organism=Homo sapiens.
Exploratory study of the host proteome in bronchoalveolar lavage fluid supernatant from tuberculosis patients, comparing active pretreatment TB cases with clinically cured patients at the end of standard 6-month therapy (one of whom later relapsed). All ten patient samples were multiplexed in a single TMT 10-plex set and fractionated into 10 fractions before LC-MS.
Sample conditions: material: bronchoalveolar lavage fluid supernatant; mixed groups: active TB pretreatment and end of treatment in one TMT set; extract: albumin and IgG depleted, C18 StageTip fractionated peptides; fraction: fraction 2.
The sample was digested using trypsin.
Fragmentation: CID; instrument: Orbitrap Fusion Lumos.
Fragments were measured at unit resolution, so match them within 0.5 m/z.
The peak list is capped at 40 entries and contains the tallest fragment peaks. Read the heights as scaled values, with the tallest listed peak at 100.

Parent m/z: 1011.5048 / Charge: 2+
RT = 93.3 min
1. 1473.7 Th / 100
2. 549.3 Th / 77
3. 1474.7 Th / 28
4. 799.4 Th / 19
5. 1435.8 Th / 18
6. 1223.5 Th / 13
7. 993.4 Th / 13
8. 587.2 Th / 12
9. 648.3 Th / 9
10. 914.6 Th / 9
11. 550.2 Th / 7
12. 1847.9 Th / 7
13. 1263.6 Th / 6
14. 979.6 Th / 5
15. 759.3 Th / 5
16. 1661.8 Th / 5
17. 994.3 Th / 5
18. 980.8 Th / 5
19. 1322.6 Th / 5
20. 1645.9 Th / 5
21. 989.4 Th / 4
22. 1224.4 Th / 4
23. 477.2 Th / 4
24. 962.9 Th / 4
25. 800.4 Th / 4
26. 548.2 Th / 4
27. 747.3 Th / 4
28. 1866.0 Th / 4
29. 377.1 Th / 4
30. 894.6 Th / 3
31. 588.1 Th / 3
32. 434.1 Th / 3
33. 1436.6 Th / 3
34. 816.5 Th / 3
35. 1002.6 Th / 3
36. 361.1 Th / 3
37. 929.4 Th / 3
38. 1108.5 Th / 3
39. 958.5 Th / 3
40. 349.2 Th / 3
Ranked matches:
- [TMT6plex]-FGDPLGYEDVIPEADR, 99%
Calculated mass: 2020.9945 Da | Precursor error: +0.3 ppm | Matched intensity: 85% | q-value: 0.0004 | Protein: Integrin alpha-M (ITGAM, P11215) | Precursor neutral mass: 2020.995 Da | Stretches of unproven order: P4-L5, P12-E13, A14-D15
Fragment annotation: a1 = 349.2; y3 = 361.1; b1 = 377.1; b2 = 434.1; b3 = 549.3; b3 13C = 550.2; y5 = 587.2; y5 13C = 588.1; b5 = 759.3; y7 = 799.4; y7 13C = 800.4; b6 = 816.5; y8 = 914.6; b7 = 979.6; p-H2O++ = 1002.6; b8 = 1108.5; b9 = 1223.5; b9 13C = 1224.4; y11 = 1263.6; b10 = 1322.6; b11 = 1435.8; b11 13C = 1436.6; y13 = 1473.7; y13 13C = 1474.7; y15 = 1645.9; b13 = 1661.8; b15 = 1847.9